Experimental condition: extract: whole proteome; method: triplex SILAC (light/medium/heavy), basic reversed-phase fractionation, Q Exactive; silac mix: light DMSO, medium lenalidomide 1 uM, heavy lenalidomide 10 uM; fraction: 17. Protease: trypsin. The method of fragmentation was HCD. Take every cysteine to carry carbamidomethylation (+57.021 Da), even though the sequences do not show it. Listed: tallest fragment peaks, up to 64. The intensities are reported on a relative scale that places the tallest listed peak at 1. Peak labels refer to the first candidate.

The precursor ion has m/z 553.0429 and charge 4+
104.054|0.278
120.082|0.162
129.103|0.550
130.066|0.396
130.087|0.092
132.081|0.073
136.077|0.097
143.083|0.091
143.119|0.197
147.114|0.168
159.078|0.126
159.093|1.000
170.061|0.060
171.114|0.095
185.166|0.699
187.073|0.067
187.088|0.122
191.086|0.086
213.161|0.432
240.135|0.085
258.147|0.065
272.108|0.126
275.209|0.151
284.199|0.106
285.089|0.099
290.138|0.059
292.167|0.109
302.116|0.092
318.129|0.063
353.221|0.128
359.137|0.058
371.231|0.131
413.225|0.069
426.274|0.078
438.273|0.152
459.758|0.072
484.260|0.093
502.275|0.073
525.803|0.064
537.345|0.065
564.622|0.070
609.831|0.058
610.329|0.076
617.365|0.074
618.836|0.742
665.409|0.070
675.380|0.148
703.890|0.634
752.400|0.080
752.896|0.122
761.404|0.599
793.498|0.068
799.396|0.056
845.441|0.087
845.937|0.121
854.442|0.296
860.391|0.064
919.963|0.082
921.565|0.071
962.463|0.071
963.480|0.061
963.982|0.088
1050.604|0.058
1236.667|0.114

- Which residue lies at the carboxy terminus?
  That is lysine (K).

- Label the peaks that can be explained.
  147.114  y1
275.209  y2
438.273  y3
537.345  y4
665.409  y5
793.498  y6
921.565  y7
1050.604  y8
525.803  y8^2+
1236.667  y10
618.836  y10^2+
675.380  y11^2+
703.890  y12^2+
761.404  y13^2+
854.442  y14^2+
919.963  y15^2+
963.480  y16^2+
213.161  b2
284.199  b3
371.231  b4
502.275  b5
129.103  y1-H2O
130.087  y1-NH3
609.831  y10-H2O^2+
610.329  y10-NH3^2+
752.400  y13-H2O^2+
752.896  y13-NH3^2+
845.441  y14-H2O^2+
845.937  y14-NH3^2+
353.221  b4-H2O
484.260  b5-H2O
185.166  a2
143.119  internal VA-CO
159.078  internal AS
171.114  internal VA
187.073  internal GE
240.135  internal VAS-H2O
258.147  internal VAS
292.167  internal YK
302.116  internal WD
318.129  internal MW
359.137  internal WDG
104.054  M immonium
136.077  Y immonium
159.093  W immonium
963.982  y16^2+ isotope

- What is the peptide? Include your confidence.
  IVASMWDGLGEEQKQVYKK (confidence 0.99)

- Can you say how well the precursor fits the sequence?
  The mass error is +8.0 ppm, as the calculated m/z is 553.0385.

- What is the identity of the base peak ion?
  Assignment for m/z 159.093: W immonium, i.e. the immonium ion of tryptophan.

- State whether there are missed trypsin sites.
  Missed after K14 and K18; count 2.